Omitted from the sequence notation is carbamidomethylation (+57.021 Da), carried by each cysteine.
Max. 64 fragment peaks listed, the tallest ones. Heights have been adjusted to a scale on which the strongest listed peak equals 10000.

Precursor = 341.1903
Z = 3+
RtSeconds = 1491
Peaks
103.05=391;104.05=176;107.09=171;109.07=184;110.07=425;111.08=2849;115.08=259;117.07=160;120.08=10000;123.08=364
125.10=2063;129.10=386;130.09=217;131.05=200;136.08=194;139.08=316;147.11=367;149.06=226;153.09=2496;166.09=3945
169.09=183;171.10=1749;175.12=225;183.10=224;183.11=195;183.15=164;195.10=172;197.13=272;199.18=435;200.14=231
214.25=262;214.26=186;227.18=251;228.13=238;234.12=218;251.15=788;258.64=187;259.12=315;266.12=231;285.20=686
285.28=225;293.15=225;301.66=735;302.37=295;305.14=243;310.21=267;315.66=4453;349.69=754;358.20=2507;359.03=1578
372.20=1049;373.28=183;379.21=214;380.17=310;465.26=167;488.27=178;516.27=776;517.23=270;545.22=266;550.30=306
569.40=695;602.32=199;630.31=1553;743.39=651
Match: LHQHNILF (prob. 98%)
Modified residues: none; Elemental formula: C48H72N14O11; Calculated mass: 1020.5505 Da; Matched intensity: 52%; Bond coverage: 6 of 7; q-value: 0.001; Observed mass: 1020.549 Da; Cleavage: one end was not made by the enzyme; Stretches of unproven order: L1-H2
Fragment matches:
110.07	imm(H)
120.08	imm(F)
166.09	y1
199.18	internal IL-CO
200.14	internal NI-CO
227.18	internal IL
228.13	internal NI
251.15	b2
258.64	b4^2+
266.12	internal HQ
315.66	b5^2+
372.20	b6^2+
379.21	b3
380.17	internal QHN
488.27	a4
516.27	b4
517.23	internal HQHN
602.32	a5
630.31	b5
743.39	b6

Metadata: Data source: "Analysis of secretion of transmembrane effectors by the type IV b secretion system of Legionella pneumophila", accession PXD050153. The material is from Legionella pneumophila. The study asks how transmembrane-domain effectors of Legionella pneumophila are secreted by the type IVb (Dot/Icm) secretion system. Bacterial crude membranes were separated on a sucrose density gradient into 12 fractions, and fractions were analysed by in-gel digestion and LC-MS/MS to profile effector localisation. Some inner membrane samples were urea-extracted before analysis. For digestion, trypsin was used. Instrument = Q Exactive; fragmentation = HCD.